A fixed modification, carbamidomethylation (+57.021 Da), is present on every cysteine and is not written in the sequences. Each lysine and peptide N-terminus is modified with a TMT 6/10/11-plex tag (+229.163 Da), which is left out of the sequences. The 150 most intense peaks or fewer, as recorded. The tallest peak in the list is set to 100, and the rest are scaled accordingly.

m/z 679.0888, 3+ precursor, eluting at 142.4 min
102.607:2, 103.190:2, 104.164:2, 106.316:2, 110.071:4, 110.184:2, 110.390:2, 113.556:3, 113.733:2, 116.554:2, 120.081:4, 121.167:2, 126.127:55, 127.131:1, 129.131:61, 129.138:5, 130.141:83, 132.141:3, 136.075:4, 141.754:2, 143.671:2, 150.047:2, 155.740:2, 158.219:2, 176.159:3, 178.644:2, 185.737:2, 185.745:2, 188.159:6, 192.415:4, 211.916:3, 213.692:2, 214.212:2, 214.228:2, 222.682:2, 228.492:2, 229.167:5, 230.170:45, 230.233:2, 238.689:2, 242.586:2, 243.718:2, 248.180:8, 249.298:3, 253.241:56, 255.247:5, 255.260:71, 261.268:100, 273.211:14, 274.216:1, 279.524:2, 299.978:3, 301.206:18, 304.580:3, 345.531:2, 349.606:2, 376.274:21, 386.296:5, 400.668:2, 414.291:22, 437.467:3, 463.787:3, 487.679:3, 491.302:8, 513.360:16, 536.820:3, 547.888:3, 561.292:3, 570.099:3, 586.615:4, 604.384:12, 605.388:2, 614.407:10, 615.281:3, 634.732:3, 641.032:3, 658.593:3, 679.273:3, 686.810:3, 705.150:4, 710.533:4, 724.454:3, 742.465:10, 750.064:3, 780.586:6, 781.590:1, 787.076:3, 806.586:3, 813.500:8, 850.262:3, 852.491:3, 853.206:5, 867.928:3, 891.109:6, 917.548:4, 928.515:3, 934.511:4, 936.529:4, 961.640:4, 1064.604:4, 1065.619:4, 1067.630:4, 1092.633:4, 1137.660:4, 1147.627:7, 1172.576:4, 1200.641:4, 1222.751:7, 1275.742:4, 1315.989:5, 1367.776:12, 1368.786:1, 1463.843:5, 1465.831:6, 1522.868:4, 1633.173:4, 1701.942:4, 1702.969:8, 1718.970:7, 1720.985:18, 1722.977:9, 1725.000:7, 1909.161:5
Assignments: 120.081 is imm(F); 126.127 is tag reporter; 127.131 is tag reporter; 129.131 is tag reporter; 129.138 is tag reporter; 130.141 is tag reporter; 230.170 is tag ion; 273.211 is a1; 274.216 is a1 13C; 301.206 is b1; 376.274 is y1; 386.296 is a2; 414.291 is b2; 491.302 is y2; 513.360 is b3; 604.384 is y3; 605.388 is y3 13C; 614.407 is b4; 724.454 is b5-H2O; 742.465 is b5; 813.500 is b6; 961.640 is y4; 1222.751 is y6
Candidates: {"ALVTQAFNKLDK": "very strong"}
PTMs: only the fixed ones
Molecular formula: C85[13C]12H162N19[15N]3O24
Calculated monoisotopic mass: 2034.2446 Da
Precursor error: -0.0 ppm
Bonds covered: 10 of 11
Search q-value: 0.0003
From protein: EF-hand domain-containing protein (AM593_08310, A0A3R5Q145)
Taxon: Mytilus galloprovincialis
Neutral mass: 2034.245 Da

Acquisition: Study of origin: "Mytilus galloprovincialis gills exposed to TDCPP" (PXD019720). Origin (species): Mytilus galloprovincialis. Recorded for this sample: run type: fraction series; material: gills; mixed conditions: control, solvent control (acetone) and TDCPP 10 µg/L at 7 and 28 days; extract: high pH reversed-phase peptide fraction; fraction: fraction 8. Enzyme used for proteolysis: trypsin. Measurements were performed with LTQ Orbitrap Elite as the instrument.